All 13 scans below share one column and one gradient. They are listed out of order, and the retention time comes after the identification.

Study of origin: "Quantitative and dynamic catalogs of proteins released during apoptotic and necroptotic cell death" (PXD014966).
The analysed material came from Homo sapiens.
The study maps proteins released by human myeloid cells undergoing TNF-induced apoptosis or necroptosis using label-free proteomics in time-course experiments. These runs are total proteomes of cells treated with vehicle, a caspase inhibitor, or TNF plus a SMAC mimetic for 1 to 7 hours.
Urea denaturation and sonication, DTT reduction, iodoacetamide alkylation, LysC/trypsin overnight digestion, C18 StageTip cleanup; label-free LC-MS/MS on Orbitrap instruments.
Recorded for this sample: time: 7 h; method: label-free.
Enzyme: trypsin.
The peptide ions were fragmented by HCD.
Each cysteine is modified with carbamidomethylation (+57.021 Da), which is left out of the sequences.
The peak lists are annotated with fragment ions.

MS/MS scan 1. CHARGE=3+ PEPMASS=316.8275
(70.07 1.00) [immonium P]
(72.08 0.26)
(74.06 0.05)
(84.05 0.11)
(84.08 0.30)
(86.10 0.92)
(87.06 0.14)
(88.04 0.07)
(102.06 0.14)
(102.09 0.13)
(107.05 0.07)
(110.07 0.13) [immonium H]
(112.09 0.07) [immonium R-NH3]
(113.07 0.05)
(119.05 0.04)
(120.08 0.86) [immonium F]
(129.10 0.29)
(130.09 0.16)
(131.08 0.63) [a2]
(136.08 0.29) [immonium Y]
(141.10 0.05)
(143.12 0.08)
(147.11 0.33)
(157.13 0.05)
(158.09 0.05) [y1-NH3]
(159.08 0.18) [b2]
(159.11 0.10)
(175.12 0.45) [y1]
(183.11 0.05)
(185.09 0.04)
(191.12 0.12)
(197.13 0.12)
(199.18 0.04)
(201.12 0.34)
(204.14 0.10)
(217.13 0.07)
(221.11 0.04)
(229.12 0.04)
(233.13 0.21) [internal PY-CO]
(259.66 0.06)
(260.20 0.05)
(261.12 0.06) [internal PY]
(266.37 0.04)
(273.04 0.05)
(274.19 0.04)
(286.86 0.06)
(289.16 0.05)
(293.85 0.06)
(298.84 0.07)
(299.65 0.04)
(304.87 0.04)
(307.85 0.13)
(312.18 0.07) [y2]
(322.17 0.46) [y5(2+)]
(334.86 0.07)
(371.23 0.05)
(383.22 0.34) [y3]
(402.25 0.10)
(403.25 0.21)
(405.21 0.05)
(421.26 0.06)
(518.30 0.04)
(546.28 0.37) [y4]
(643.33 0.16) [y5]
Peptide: SAFPYAHR 99%
Recorded at 28.7 min

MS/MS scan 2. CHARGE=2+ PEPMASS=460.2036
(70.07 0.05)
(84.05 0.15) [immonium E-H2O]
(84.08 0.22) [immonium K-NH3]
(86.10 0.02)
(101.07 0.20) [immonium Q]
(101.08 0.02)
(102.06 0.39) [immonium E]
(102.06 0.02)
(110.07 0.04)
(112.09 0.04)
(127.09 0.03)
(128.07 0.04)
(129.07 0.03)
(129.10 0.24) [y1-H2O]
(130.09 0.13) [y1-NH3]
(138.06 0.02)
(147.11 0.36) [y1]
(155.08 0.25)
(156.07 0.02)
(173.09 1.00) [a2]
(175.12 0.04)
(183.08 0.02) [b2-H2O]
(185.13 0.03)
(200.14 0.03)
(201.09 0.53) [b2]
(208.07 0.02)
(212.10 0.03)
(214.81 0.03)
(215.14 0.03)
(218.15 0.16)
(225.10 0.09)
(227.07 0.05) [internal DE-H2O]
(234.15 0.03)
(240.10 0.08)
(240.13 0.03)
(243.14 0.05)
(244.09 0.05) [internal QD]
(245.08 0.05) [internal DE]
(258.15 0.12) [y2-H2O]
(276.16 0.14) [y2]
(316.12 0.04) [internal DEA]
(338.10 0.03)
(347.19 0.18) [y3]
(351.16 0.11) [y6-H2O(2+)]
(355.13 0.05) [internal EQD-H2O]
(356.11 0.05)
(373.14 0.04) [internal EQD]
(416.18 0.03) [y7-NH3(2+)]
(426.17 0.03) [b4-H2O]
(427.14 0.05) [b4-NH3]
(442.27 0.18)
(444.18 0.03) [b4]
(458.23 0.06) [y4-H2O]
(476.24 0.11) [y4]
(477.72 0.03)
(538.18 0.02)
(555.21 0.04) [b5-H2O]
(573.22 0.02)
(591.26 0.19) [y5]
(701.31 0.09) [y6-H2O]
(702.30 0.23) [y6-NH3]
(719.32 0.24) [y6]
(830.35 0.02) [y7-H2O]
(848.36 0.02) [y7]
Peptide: AEQDEAEK 99%
Recorded at 7.3 min

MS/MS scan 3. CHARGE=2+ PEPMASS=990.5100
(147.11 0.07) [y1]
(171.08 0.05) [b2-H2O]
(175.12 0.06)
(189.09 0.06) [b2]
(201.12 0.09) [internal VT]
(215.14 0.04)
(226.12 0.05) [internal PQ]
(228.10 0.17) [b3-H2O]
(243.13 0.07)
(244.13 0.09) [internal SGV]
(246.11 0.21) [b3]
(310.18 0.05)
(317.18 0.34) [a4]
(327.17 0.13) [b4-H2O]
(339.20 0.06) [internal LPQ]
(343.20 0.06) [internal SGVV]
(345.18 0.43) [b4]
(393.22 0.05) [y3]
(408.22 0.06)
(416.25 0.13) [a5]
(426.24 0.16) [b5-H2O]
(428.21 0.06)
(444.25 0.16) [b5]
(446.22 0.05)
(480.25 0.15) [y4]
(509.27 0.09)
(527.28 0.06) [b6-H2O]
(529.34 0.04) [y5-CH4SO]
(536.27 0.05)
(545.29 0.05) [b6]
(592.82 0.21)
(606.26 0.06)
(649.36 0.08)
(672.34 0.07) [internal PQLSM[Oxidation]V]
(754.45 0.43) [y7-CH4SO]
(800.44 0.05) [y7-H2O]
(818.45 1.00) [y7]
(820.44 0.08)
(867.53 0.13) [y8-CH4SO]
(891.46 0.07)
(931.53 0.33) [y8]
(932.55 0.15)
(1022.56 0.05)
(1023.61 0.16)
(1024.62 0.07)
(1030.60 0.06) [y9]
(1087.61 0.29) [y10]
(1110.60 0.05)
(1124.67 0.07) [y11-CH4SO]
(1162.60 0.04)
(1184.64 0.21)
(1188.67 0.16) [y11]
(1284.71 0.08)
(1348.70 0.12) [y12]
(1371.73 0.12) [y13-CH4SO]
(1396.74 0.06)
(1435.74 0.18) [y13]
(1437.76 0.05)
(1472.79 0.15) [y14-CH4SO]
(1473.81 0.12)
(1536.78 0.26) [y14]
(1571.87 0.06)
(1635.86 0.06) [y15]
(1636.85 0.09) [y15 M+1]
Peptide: TSGVVTSCTGVLPQLSM[Oxidation]VK 99%
Recorded at 75.9 min

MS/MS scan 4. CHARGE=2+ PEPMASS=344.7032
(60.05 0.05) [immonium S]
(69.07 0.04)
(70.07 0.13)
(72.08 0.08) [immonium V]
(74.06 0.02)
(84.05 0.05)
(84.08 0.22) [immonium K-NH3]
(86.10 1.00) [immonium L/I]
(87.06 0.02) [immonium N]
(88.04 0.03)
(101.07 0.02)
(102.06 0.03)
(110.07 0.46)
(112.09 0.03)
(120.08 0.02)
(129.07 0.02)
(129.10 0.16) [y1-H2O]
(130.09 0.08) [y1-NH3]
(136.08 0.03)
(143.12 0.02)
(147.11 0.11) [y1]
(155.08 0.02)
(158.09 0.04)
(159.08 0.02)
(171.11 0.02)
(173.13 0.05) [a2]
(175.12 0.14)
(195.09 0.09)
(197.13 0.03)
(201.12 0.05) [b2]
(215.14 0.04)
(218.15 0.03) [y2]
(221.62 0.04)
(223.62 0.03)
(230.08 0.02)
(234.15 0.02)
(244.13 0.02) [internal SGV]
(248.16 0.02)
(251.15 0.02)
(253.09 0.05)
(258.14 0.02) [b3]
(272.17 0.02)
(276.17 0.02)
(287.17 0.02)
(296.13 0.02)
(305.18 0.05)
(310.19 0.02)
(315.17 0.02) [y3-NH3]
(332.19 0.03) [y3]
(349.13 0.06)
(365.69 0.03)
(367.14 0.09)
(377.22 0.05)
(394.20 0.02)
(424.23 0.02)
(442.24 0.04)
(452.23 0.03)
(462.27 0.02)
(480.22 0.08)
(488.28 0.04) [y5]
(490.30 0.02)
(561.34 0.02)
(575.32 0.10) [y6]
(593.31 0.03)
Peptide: ISGVNAK 99%
Recorded at 14.1 min

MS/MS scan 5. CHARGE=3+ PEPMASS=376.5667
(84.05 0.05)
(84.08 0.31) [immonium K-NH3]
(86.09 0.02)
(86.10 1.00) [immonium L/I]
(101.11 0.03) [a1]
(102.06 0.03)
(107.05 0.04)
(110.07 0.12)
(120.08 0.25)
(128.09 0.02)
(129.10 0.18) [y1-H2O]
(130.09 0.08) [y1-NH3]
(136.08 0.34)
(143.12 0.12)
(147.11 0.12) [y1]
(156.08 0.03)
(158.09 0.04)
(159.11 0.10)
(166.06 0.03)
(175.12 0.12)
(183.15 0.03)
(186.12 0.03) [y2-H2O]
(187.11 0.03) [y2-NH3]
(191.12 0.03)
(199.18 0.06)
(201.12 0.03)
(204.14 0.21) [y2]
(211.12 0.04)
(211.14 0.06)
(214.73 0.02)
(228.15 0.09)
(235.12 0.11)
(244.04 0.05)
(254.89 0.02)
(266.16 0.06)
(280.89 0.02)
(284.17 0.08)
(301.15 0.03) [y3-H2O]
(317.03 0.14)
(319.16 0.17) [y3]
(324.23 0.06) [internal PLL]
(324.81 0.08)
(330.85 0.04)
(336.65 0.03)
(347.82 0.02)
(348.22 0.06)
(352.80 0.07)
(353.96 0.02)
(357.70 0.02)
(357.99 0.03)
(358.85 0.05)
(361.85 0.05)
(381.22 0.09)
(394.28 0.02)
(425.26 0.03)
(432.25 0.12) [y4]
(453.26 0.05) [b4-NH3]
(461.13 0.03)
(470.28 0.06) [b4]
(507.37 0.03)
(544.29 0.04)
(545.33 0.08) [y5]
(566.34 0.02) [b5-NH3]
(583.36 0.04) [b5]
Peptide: KMPLLLIDGK 99%
Recorded at 70.8 min

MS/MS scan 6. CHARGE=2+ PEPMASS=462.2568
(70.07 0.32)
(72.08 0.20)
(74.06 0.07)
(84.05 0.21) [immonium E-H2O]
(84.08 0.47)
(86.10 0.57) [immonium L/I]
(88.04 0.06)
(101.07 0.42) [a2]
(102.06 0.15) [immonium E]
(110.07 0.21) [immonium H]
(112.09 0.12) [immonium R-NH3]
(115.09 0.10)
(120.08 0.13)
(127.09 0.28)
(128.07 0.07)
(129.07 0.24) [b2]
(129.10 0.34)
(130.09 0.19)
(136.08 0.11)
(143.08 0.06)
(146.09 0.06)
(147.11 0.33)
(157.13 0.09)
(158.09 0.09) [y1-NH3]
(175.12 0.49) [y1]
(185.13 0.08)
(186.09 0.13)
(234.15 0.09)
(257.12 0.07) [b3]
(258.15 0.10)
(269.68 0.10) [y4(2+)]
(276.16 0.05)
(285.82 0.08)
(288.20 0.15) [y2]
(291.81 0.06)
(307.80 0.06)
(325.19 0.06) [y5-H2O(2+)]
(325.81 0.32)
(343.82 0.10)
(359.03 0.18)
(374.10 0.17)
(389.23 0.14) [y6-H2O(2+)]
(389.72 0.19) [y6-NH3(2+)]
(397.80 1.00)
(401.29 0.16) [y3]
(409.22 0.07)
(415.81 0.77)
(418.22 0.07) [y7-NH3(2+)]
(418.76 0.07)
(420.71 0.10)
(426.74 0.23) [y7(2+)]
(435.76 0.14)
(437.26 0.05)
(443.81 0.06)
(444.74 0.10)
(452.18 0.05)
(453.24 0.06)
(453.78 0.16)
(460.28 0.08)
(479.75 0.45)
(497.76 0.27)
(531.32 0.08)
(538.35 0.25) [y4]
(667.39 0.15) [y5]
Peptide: AGQEHLLR 99%
Recorded at 18.6 min

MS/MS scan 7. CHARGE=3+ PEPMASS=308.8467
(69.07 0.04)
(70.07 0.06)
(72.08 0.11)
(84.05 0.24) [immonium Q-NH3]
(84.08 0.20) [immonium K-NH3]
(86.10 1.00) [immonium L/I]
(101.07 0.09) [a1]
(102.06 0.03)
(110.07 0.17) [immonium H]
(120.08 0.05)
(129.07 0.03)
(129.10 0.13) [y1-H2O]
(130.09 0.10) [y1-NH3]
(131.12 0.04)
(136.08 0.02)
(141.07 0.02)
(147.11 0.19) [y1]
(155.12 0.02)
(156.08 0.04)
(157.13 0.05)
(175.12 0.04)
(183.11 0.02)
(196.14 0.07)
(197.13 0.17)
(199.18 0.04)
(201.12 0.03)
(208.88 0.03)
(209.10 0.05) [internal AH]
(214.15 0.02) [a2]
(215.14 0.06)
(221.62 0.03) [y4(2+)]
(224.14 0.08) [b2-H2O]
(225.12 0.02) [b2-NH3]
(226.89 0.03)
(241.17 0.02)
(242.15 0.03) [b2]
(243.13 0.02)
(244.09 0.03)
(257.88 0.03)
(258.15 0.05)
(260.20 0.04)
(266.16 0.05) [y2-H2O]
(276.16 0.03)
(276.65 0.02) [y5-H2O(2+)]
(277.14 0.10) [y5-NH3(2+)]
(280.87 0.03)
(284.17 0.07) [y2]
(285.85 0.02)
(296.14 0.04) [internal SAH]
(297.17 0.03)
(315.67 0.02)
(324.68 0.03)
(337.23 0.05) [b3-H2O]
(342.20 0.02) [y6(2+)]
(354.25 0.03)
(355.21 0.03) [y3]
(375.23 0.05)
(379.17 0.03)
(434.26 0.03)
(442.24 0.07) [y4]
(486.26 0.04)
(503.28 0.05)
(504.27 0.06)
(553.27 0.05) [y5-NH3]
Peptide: QLLQSAHK 99%
Recorded at 15.8 min

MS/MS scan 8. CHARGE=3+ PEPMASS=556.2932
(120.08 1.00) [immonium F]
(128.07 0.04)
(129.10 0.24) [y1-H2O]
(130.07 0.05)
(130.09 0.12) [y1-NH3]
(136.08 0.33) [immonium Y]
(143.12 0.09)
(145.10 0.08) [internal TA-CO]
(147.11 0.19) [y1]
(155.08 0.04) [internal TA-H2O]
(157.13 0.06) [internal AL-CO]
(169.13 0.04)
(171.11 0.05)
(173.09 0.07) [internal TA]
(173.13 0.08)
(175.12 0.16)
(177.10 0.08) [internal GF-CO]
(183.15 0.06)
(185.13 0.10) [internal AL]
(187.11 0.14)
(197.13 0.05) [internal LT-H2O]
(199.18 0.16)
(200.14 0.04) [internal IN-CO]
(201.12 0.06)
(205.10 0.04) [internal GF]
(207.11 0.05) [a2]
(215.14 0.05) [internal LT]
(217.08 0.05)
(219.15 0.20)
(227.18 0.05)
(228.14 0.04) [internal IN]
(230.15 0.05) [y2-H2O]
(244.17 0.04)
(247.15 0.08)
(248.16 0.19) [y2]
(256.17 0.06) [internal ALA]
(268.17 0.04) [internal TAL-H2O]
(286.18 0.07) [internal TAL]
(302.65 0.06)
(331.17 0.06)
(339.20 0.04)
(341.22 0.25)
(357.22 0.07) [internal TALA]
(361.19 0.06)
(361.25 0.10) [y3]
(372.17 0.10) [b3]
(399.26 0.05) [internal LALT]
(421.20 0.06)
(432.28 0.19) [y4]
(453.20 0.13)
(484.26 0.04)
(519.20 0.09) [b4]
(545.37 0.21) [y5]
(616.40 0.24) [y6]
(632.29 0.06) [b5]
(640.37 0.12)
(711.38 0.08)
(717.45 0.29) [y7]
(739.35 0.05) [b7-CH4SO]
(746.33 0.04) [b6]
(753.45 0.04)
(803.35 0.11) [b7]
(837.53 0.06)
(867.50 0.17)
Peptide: YAHM[Oxidation]INGFTALALTK 99%
Recorded at 70.5 min

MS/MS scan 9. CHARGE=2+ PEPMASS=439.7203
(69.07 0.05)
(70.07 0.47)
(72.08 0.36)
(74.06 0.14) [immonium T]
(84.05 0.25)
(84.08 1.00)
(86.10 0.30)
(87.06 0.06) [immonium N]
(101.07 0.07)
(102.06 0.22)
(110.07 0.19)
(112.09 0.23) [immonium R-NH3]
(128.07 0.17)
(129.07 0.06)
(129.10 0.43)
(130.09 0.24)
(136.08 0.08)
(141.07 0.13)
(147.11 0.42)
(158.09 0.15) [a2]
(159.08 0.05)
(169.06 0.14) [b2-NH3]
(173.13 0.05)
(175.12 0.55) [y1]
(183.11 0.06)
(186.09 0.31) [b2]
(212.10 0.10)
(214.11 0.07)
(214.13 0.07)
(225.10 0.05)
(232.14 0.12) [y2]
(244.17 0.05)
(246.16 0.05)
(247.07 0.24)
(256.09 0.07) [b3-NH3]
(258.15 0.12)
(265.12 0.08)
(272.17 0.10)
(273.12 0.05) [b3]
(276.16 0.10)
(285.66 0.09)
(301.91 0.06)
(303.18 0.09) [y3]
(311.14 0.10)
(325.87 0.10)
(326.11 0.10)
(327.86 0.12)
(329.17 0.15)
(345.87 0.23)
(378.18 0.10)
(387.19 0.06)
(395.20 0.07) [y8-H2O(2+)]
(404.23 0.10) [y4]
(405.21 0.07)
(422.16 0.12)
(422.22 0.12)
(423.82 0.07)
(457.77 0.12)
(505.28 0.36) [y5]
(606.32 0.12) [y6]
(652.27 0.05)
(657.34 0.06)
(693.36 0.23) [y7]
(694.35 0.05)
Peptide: ANSTTTAGR 99%
Recorded at 7.8 min

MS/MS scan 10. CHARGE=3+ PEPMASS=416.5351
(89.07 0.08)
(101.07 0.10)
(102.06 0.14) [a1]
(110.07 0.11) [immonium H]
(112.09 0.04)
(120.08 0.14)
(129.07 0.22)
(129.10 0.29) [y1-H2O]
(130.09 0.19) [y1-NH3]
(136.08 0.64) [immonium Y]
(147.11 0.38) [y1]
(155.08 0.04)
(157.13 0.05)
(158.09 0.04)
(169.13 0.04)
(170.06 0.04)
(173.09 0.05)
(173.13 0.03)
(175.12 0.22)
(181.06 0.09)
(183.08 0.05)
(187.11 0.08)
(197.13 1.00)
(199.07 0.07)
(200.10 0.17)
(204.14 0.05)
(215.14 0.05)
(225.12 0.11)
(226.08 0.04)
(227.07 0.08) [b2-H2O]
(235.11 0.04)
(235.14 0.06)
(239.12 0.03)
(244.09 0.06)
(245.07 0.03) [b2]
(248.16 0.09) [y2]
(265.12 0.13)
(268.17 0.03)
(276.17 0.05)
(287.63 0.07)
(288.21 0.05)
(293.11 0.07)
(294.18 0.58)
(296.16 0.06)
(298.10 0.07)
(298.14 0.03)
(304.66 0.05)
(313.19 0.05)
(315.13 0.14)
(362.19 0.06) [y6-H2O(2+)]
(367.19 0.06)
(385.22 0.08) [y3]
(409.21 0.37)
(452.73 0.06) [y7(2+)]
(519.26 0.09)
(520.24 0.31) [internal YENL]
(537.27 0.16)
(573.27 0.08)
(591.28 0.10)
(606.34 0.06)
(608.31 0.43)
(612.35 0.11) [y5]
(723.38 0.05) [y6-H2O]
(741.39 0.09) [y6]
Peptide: EDVYENLHTK 99%
Recorded at 29.5 min

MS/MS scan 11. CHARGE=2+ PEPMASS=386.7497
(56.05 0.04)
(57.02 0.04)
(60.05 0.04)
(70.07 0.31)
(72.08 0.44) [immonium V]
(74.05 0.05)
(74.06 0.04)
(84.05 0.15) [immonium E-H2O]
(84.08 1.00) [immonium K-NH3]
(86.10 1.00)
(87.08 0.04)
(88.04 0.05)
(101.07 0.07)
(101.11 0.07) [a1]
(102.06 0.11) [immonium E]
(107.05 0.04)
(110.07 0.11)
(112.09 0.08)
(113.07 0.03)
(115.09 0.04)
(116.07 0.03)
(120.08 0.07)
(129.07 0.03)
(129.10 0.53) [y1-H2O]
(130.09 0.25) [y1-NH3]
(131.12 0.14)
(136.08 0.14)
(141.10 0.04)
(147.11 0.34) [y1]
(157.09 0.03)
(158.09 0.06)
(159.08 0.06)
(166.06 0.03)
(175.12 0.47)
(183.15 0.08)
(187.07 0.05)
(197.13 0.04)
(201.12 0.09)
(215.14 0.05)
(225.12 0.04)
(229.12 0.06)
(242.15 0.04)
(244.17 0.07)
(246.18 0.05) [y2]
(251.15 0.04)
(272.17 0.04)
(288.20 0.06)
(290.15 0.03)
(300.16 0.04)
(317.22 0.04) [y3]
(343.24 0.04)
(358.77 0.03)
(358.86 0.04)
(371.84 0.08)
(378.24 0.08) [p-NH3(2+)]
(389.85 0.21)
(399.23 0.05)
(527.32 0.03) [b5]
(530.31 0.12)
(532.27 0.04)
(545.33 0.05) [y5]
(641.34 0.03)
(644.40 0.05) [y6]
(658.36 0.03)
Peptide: KVEVAVK 85%
Recorded at 16.3 min

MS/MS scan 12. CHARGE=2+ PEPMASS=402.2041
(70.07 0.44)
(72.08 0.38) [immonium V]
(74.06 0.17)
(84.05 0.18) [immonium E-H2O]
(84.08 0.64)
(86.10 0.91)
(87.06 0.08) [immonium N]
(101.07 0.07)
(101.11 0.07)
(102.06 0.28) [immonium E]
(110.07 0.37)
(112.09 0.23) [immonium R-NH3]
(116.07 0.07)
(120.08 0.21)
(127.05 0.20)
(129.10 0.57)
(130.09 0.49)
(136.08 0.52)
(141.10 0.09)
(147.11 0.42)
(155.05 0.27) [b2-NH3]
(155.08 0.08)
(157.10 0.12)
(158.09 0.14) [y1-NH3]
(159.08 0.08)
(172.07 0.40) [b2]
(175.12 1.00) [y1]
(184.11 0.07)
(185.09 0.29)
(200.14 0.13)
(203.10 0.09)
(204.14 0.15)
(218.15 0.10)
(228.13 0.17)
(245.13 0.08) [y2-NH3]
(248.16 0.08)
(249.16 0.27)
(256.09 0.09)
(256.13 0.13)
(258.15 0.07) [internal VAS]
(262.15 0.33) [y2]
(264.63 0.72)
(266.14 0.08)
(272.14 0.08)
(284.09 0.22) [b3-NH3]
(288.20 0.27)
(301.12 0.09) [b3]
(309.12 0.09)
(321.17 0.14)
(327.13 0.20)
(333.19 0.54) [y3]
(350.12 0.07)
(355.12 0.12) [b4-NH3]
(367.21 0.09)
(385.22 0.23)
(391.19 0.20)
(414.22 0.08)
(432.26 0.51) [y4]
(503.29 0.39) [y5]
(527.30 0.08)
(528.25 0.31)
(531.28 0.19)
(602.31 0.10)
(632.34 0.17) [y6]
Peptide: GNEAVASR 99%
Recorded at 9.6 min

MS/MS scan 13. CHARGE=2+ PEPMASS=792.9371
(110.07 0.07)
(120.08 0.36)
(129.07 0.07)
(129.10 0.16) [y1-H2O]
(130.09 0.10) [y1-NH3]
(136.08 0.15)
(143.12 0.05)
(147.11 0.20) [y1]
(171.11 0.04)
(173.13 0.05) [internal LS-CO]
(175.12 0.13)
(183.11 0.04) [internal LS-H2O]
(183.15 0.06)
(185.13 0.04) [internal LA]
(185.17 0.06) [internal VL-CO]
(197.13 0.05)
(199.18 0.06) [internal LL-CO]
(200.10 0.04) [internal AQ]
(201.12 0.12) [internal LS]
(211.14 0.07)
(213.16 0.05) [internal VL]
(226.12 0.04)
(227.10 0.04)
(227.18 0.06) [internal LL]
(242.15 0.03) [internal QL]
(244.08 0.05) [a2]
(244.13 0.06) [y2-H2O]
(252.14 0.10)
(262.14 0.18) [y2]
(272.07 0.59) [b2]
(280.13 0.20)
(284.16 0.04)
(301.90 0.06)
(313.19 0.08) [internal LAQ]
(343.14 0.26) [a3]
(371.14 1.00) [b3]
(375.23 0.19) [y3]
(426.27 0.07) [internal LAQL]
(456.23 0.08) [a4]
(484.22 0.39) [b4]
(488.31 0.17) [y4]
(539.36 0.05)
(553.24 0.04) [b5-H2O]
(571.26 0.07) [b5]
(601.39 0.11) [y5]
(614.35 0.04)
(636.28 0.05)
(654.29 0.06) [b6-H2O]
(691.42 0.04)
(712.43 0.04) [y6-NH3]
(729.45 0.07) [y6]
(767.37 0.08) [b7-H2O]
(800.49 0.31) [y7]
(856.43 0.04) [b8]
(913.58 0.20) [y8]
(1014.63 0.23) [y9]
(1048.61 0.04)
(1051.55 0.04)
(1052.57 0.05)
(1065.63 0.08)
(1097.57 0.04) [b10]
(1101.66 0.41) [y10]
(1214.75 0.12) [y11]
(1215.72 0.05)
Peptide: [Gln->pyro-Glu]-QCVLSTLAQLLLDK 99%
Recorded at 100.1 min